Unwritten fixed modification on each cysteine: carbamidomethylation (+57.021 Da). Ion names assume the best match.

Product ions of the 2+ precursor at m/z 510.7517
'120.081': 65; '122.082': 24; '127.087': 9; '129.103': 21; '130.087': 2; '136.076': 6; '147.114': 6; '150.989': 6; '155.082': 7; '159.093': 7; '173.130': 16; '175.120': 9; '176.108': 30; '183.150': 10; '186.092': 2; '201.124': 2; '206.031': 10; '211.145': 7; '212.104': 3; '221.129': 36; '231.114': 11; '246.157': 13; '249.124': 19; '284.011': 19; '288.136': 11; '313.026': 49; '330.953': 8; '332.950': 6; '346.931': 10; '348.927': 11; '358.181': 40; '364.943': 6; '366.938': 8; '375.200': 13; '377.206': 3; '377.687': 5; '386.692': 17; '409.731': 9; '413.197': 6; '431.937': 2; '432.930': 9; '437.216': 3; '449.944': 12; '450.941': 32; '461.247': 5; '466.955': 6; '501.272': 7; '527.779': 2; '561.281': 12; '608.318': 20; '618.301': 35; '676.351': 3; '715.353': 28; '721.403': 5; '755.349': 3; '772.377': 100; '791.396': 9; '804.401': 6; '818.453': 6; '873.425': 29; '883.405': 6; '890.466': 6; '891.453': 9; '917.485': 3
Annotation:
120.08	imm(F)
127.09	internal GP-CO
155.08	internal GP
159.09	imm(W)
175.12	y_1
212.10	internal GPG
221.13	a_2
231.11	b_2-H2O
246.16	y_2
249.12	b_2
288.14	b_3-H2O
358.18	y_6²⁺
375.20	y_3
377.69	y_7-H2O²⁺
386.69	y_7²⁺
437.22	y_8²⁺
561.28	y_4
618.30	y_5
715.35	y_6
755.35	y_7-NH3
772.38	y_7
873.43	y_8
Sequence: FTGPGWEAR (confidence 99%)
Molecular formula: C47H65N13O13
Theoretical neutral mass: 1019.4825 Da
Precursor mass error: +6.2 ppm
Share of listed intensity explained: 53%
Bonds covered: 8 of 8
Neutral mass: 1019.489 Da
Residues whose order the peaks leave open: none

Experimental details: The material is from Homo sapiens. How were the ions fragmented? By HCD.